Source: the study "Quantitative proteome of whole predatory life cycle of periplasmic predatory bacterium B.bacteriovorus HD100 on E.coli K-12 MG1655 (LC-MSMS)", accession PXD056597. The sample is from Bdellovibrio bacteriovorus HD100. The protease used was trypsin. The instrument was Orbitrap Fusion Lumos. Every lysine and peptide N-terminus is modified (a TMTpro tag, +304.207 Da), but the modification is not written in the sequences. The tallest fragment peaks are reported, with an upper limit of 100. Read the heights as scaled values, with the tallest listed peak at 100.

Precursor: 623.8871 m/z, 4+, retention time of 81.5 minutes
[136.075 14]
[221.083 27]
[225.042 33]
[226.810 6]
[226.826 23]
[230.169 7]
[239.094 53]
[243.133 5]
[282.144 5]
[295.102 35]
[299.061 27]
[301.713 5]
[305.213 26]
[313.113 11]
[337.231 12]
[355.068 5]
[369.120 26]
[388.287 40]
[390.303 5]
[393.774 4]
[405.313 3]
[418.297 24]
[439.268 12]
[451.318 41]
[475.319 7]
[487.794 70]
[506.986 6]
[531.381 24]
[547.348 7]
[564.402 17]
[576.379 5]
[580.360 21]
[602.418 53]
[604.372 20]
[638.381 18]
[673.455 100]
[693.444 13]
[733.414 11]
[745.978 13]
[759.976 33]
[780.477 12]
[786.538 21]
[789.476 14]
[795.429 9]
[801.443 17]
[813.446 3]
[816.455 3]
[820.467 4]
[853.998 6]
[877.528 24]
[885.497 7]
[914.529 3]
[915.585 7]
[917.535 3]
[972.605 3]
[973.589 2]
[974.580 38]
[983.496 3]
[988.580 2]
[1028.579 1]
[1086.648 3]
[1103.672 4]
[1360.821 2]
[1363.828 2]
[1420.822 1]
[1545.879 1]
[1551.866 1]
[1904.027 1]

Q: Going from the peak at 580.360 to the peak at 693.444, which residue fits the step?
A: Observed difference: 113.084. Matching residue: leucine or isoleucine (L/I). Residue mass: 113.084.

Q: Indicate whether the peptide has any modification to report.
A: No, none to report.

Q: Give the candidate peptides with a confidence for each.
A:
  LIAALEGNKPPSLEK - confident

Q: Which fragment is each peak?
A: 451.32 y1 | 580.36 y2 | 693.44 y3 | 780.48 y4 | 877.53 y5 | 439.27 y5^2 | 974.58 y6 | 487.79 y6^2 | 789.48 y9^2 | 854.00 y10^2 | 418.30 b1 | 531.38 b2 | 602.42 b3 | 673.46 b4 | 786.54 b5 | 915.59 b6 | 972.61 b7 | 1086.65 b8 | 759.98 b9^2 | 390.30 a1 | 243.13 internal-LE | 282.14 internal-PPS | 547.35 internal-NK | 604.37 internal-GNK | 733.41 internal-EGNK | 305.21 tag ion

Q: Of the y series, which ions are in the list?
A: y1, y2, y3, y4, y5, y6, y9 and y10.

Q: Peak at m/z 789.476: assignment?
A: At m/z 789.476 the ion is y9^2, which denotes the last 9 residues (GNKPPSLEK), charge 2+.

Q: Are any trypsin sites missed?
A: There are none.

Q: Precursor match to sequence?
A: From the calculated m/z, 623.8872, an error of -0.1 ppm follows.